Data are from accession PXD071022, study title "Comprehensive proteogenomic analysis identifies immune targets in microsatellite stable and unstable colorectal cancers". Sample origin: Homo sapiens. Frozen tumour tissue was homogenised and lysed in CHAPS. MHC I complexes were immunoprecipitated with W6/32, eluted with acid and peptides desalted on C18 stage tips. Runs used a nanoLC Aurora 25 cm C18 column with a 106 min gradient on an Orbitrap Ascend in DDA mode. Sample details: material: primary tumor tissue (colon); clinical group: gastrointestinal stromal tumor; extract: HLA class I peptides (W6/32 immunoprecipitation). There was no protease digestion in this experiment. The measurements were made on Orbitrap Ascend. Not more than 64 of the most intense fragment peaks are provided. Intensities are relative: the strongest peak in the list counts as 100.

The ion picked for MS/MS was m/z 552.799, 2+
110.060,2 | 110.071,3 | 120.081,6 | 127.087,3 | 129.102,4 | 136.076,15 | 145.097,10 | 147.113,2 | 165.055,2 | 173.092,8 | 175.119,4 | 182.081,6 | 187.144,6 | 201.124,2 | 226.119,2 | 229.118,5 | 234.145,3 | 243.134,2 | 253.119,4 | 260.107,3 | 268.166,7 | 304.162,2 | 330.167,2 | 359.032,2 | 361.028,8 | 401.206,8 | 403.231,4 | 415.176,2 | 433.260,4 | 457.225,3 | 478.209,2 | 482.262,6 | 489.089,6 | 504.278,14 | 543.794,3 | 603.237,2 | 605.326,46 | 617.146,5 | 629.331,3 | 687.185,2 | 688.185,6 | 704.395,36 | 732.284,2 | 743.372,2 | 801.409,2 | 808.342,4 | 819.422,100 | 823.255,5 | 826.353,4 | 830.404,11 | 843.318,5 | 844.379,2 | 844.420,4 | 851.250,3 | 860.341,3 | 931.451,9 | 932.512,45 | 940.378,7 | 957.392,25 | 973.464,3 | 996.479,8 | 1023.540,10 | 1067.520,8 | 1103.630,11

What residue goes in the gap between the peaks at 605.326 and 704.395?
Observed difference: 99.069. Matching residue: valine (V). Residue mass: 99.068.

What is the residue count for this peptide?
Residues: 10.

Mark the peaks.
145.097 a_2, 173.092 b_2, 175.119 y_1, 201.124 VT internal, 229.118 ID internal, 268.166 b_3-18, 304.162 y_2, 330.167 TID internal, 401.206 b_4, 403.231 y_3, 482.262 b_5-18, 504.278 y_4, 543.794 parent-18^2+, 605.326 y_5, 704.395 y_6, 801.409 y_7-18, 819.422 y_7, 932.512 y_8

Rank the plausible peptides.
ATIDVTTVER
Est. probability: 0.99

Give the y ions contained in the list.
y1, y2, y3, y4, y5, y6, y7 and y8.

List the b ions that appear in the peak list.
b2 and b4.

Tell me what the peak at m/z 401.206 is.
The peak at m/z 401.206 is assigned to b_4, which represents the first 4 residues (ATID), charge 1+.

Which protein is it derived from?
Protocadherin alpha-C1 (PCDHAC1, Q9H158), residues 740 to 749.